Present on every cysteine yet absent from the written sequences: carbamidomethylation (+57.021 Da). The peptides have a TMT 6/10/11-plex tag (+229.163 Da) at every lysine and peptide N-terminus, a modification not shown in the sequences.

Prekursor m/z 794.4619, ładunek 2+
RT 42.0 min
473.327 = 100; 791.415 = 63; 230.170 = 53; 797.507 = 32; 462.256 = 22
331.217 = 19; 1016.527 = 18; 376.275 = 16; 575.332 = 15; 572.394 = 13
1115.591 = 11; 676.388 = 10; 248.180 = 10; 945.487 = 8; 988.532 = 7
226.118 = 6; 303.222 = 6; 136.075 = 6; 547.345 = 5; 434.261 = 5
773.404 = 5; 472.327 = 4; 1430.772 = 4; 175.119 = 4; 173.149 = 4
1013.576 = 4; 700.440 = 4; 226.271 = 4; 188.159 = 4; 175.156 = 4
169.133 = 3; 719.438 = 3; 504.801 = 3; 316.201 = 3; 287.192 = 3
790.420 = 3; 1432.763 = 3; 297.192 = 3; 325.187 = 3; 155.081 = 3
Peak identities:
  155.08 int PG
  226.12 int PGA
  230.17 cleaved tag
  303.22 a1
  325.19 int PGAV
  331.22 b1
  376.28 y1
  434.26 a2
  462.26 b2
  473.33 y2
  547.35 a3
  572.39 y3
  676.39 b4
  773.40 b5-H2O
  791.42 b5
  797.51 y6
  945.49 b7
  988.53 a8
  1013.58 y8
  1016.53 b8
  1115.59 b9
Candidates, best first:
#1 TMLTDPGAVPK, confident
Mods: only the fixed ones
Molecular formula: C65[13C]8H124N14[15N]2O20S
Intensity explained: 83%
Bonds covered: 9 of 10
From protein: Palmitoyltransferase ZDHHC7 (ZDHHC7, Q9NXF8)
Observed mass: 1586.909 Da

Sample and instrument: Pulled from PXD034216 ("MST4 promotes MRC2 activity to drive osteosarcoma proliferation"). The sample originates from Homo sapiens. Experimental condition: strain: SaOS-2; material: osteosarcoma cells; tmt mix: MST4 overexpression and empty vector control, three replicates each. Enzyme used for proteolysis: trypsin. Spectra were recorded on Orbitrap Fusion using HCD fragmentation.